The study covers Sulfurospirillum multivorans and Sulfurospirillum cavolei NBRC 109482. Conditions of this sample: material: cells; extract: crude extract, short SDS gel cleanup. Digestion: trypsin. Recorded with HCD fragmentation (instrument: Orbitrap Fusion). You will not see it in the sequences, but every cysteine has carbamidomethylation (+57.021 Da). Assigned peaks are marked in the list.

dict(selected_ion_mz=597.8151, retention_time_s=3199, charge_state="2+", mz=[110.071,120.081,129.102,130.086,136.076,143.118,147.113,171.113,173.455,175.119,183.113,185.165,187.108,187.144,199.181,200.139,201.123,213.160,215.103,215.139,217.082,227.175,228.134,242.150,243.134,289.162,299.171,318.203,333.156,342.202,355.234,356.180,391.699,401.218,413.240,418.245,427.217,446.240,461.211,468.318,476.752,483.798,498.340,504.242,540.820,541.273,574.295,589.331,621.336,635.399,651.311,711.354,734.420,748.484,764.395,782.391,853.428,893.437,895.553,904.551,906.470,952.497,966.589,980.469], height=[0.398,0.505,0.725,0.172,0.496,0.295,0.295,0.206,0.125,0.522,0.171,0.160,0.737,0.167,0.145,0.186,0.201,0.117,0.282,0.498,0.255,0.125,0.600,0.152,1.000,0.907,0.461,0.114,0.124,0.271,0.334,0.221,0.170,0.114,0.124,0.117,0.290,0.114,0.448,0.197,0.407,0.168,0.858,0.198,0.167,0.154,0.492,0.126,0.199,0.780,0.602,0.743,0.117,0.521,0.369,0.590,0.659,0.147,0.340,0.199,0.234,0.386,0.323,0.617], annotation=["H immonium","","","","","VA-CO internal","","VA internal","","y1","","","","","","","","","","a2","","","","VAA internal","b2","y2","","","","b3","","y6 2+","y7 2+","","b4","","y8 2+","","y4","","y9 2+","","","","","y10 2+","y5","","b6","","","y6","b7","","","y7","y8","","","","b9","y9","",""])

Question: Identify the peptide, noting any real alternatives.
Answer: LEVAAHLGDNR
Confidence in the match: near certain, 99%
Not ruled out: none close

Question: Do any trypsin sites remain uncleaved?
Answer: Zero.

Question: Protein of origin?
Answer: F0F1 ATP synthase subunit beta (CFH80_03040, A0A2D3WI98, Sulfurospirillum cavolei), residues 43 to 53 (shared; other genes: 1).